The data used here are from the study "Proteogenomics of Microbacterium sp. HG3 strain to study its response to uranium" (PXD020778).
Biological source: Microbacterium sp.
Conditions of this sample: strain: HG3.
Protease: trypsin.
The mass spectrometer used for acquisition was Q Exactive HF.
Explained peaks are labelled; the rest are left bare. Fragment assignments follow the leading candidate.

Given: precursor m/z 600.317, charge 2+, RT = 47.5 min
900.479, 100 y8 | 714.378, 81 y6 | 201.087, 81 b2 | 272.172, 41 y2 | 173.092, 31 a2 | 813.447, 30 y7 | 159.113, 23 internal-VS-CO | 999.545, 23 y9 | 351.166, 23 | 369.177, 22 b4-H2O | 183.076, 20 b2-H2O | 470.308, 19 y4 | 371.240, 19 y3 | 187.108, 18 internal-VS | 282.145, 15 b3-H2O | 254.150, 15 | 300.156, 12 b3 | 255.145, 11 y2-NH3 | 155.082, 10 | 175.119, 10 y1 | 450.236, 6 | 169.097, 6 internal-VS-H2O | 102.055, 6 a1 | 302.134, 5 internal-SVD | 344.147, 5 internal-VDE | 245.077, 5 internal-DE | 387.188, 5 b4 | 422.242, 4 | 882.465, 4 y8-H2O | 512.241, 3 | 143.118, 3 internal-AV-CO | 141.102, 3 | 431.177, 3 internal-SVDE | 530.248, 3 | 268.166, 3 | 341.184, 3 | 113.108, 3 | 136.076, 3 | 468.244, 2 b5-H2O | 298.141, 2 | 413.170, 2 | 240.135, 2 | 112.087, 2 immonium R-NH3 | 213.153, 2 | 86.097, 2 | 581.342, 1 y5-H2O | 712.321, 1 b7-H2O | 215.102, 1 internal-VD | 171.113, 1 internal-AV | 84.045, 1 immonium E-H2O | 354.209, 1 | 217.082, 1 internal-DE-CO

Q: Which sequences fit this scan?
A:
1. EAVSVDEVVPR (confidence 0.99)

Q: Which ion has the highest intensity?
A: That's y8 at m/z 900.479, in other words the last 8 residues (SVDEVVPR), charge 1+.